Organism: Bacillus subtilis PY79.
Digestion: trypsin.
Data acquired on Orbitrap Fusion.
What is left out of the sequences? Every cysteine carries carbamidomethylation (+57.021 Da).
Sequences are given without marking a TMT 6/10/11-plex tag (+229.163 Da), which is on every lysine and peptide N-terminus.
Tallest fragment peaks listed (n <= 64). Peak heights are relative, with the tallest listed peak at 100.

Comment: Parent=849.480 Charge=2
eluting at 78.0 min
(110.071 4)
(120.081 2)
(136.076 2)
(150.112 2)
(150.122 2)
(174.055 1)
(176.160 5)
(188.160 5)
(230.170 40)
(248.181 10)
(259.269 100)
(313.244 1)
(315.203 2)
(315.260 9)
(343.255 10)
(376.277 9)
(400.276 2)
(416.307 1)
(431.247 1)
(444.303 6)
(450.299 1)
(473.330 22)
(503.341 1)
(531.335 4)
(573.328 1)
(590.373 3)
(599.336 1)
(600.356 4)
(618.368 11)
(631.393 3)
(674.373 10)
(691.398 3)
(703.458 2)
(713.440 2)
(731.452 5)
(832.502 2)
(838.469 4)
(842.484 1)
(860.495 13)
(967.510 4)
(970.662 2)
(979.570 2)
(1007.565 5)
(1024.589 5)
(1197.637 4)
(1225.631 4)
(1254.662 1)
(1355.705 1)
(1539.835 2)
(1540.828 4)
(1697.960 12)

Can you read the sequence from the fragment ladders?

Precursor m/z 849.480 at 2+ works out to 1696.945 Da neutral mass.

The y-ion series, read from the C-terminus, with a start of 19.018 (water plus a proton):
y1 376.277: +357.259 = K(+229.16)
y2 473.330: +97.053 = P
y? 691.398: +218.068 = perhaps A + M(+15.99), or M + S (order unknown)
y? 838.469: +147.071 = F
y? 967.510: +129.041 = E
y? 1254.662: +287.152 = perhaps M + R (order unknown)
y? 1355.705: +101.043 = T
Last y ion to whole peptide (MH+): 342.25 = L/I with the terminal +229.16

b fragments, read from the N-terminus, starting with one proton (1.007):
b1 343.255: +342.248 = L/I with the terminal +229.16
b2 444.303: +101.048 = T
b3 531.335: +87.032 = S
b4 618.368: +87.033 = S
b5 731.452: +113.084 = L/I
b6 860.495: +129.043 = E
b7 1007.565: +147.070 = F
b? 1225.631: +218.066 = perhaps A + M(+15.99), or M + S (order unknown)
Interval from the last b ion to the full peptide (MH+ less H2O): 454.31 = perhaps K(+229.16) + P (order unknown)

The steps fix LTSSLEF<218.066>PK, where a mass stands for residues that they leave open. I and L are not distinguished.

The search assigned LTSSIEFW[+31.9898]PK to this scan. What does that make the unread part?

W[+31.9898] accounts for the 218.066 gap (calc. 218.069).
Total: 1696.944 Da calculated, 1696.945 Da from the precursor.

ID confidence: 0.90
Peak labels:
tag ion 230.170
y_2 473.330
b_6 860.495
parent 1697.960
b_4 618.368
y_3-NH3 674.373
b_1 343.255
y_1 376.277
a_1 315.260
b_2 444.303
b_5 731.452
b_7 1007.565
a_8 1197.637
b_3 531.335
y_4 838.469
y_5 967.510
b_4-H2O 600.356
b_8 1225.631
a_4 590.373
y_3 691.398
a_6 832.502
a_5 703.458
imm. F 120.081
b_5-H2O 713.440
a_7 979.570
y_9 1355.705
y_8 1254.662
a_3 503.341
a_2 416.307
b_6-H2O 842.484